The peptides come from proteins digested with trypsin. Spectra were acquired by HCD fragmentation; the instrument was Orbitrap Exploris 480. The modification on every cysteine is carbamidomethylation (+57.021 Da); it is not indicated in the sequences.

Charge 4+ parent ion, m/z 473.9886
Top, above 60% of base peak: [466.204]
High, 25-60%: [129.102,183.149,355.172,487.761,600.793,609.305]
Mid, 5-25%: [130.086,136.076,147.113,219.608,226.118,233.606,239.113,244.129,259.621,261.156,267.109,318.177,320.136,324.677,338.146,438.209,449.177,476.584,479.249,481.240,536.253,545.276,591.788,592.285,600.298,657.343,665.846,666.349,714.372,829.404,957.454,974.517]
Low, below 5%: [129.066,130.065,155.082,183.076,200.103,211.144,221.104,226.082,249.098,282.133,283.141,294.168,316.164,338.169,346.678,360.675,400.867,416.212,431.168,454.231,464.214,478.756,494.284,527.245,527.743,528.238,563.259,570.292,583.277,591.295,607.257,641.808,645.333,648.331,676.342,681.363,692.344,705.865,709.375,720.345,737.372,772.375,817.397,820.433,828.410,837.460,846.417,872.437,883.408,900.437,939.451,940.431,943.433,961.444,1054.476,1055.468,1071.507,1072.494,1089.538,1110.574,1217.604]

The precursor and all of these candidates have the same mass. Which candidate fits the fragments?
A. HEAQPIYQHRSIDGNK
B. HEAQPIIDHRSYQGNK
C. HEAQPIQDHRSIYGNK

C, sequence HEAQPIQDHRSIYGNK.

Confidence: 0.99
Fragment ions:
129.10  y1-H2O+
130.09  y1-NH3+
136.08  immonium Y
147.11  y1+
183.15  internal-PI-CO
200.10  internal-AQ
211.14  internal-PI
226.12  internal-QP
233.61  b4++
239.11  a2+
244.13  y2-NH3+
249.10  b2-H2O+
261.16  y2+
267.11  b2+
282.13  b5++
294.17  internal-HR
318.18  y3+
320.14  b3-H2O+
338.15  b3+
438.21  a4+
449.18  b4-NH3+
454.23  internal-PIQD
464.21  y4-NH3+
466.20  b4+
476.58  y12+++
478.76  y8-H2O++
479.25  y8-NH3++
481.24  y4+
487.76  y8++
494.28  internal-HRSI
545.28  y9++
563.26  b5+
600.30  y10-H2O++
600.79  y10-NH3++
609.31  y10++
665.85  y11++
666.35  y11++ iso1
676.34  b6+
681.36  y6+
705.87  y12-NH3++
714.37  y12++
820.43  y7-NH3+
837.46  y7+
974.52  y8+
1089.54  y9+
1217.60  y10+